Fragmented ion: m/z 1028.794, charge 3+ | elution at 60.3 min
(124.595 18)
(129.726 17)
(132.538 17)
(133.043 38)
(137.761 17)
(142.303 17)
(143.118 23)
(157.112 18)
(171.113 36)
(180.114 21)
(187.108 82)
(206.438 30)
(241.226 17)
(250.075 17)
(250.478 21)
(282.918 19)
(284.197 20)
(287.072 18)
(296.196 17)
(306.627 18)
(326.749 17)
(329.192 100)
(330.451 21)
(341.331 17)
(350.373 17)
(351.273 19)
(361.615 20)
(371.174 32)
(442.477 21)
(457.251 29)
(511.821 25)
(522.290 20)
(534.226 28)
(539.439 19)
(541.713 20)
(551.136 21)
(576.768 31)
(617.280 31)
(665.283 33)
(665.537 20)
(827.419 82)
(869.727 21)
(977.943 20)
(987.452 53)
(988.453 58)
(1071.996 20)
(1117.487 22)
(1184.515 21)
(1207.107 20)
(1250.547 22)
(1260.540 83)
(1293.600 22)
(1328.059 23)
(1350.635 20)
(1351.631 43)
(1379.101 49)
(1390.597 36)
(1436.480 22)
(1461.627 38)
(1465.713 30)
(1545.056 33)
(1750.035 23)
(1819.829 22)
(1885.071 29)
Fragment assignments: y3 = 329.192 | y4 = 457.251 | y5 = 617.280 | y7 = 827.419 | y8 = 987.452 | y11 = 1260.540 | b2 = 171.113 | b3 = 284.197 | b12 = 1350.635 | a2 = 143.118 | internal LPC(+57.02) = 371.174 | internal PC(+57.02)QHAA = 665.283 | Imm-C(cam) = 133.043 | y8 iso1 = 988.453 | b12 iso1 = 1351.631
Possible sequences:
1) AVLPC(+57.02)QHAALC(+57.02)ELC(+57.02)AEGSEC(+57.02)PIC(+57.02)QPGR selected as M+1 | highly likely, 90%
Calculated mass: 3082.3551 Da; Explained intensity: 37%; Bonds covered: 9 of 26; Measured neutral mass: 3083.360 Da (M+1 peak); Order taken from the database: A1-V2, P4-E12, L13-E16, G17-E19, P21-I22, P25-R27

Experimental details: The sample was sourced from Homo sapiens. Sample details: clinical group: histologically normal; time: adult; material: pancreas; extract: basic reversed-phase peptide fractionation; method: basic reversed-phase fractionation, LTQ Orbitrap Elite; fraction: 10. The protein sample was treated with trypsin for digestion. Note that fragmentation was by HCD.